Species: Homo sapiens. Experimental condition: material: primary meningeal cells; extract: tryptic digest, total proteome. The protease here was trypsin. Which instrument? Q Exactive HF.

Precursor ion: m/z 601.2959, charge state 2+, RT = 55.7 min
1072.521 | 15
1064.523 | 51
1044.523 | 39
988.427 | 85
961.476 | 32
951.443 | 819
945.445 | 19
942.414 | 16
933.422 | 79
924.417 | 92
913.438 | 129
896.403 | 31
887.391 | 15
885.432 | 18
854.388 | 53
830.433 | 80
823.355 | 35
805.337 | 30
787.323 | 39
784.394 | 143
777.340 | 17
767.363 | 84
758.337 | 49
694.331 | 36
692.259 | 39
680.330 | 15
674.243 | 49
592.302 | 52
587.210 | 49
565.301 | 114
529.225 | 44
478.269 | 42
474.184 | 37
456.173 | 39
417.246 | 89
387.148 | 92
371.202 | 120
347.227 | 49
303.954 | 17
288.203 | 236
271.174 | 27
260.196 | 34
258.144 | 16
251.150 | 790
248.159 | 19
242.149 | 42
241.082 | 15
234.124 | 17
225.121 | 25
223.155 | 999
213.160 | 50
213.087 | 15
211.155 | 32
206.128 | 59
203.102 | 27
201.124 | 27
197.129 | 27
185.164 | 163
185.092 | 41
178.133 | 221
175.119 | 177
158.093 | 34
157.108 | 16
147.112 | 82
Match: HLPSSDSMSLK (99%)
Molecular formula: C50H84N14O18S; Precursor mass error: -3.0 ppm; Matched intensity: 56%; From protein: Signal recognition particle subunit SRP72 (SRP72, O76094); Organism: Homo sapiens; Observed mass: 1200.577 Da; Order not fixed by the main ion series: none
Interpreted peaks:
* 223.16 = a2
* 951.44 = y9
* 251.15 = b2
* 565.30 = y5
* 387.15 = internal-PSSD
* 767.36 = y7
* 147.11 = y1
* 933.42 = y9-H2O
* 854.39 = y8
* 1064.52 = y10
* 347.23 = y3
* 478.27 = y4
* 185.09 = internal-PS
* 474.18 = internal-PSSDS
* 260.20 = y2
* 201.12 = internal-SL
* 680.33 = y6